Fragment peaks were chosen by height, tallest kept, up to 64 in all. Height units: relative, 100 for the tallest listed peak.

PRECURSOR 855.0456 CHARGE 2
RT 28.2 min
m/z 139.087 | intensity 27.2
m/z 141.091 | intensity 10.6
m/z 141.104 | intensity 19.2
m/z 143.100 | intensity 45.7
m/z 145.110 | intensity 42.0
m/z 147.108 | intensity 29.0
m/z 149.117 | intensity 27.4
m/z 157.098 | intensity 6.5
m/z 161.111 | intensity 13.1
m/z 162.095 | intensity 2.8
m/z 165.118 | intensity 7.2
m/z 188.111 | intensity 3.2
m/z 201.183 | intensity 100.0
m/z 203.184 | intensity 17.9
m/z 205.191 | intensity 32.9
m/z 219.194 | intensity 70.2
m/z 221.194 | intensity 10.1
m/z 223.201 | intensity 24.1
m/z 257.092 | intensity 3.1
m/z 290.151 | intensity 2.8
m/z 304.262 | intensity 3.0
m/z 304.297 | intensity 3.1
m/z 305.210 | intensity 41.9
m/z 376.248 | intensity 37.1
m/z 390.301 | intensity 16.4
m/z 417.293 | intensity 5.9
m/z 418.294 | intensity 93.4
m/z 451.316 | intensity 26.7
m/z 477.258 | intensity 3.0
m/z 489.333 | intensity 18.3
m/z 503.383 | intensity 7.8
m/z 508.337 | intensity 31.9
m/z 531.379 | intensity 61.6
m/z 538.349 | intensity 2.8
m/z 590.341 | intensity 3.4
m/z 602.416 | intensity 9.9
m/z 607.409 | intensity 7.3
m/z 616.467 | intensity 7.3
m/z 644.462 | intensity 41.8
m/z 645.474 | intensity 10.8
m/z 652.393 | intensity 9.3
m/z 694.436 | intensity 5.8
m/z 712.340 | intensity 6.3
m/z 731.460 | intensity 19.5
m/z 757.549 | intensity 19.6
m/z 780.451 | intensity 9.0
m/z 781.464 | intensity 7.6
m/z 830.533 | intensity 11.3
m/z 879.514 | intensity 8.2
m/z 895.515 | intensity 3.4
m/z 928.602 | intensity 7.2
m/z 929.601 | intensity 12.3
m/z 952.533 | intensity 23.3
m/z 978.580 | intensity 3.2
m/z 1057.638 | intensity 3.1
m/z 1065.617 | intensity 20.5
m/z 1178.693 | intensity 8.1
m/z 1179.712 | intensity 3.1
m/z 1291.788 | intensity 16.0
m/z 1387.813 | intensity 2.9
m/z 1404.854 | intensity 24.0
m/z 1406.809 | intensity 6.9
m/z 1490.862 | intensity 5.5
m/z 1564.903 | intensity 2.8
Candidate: (itraq8)-LLIIGNSSVGK(itraq8) (0.50); alternatively (itraq8)-ILIIGNSSVGK(itraq8) (0.50)
Leucine and isoleucine cannot be told apart here.
Matched peaks (best match):
| m/z | ion |
|---|---|
| 451.32 | y1 |
| 508.34 | y2 |
| 607.41 | y3 |
| 694.44 | y4 |
| 781.46 | y5 |
| 895.52 | y6 |
| 952.53 | y7 |
| 1065.62 | y8 |
| 1178.69 | y9 |
| 1291.79 | y10 |
| 418.29 | b1 |
| 531.38 | b2 |
| 644.46 | b3 |
| 757.55 | b4 |
| 928.60 | b6 |
| 390.30 | a1 |
| 503.38 | a2 |
| 616.47 | a3 |
| 305.21 | intact tag |
Likely interfering peptide: (itraq8)-ALLEVVQSGGK(itraq8) [z=2] - b2 489.33, b3 602.42, y4 652.39, b4 731.46, y5 780.45, y6 879.51, y7 978.58

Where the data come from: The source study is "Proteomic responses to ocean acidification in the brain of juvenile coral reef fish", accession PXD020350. The biological material was derived from Acanthochromis polyacanthus. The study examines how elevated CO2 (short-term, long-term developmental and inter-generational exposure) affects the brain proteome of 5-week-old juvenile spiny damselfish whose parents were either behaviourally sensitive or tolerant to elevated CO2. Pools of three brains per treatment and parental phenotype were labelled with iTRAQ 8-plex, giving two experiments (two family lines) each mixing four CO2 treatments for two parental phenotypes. Recorded for this sample: material: whole brain; time: juvenile, 5 weeks old; extract: protein, tryptic peptides, SCX fractionated; mixed channels: control and elevated CO2 (short-term, long-term, inter-generational) for sensitive and tolerant parental phenotypes. The proteins were cleaved with trypsin. The instrument was Q Exactive HF.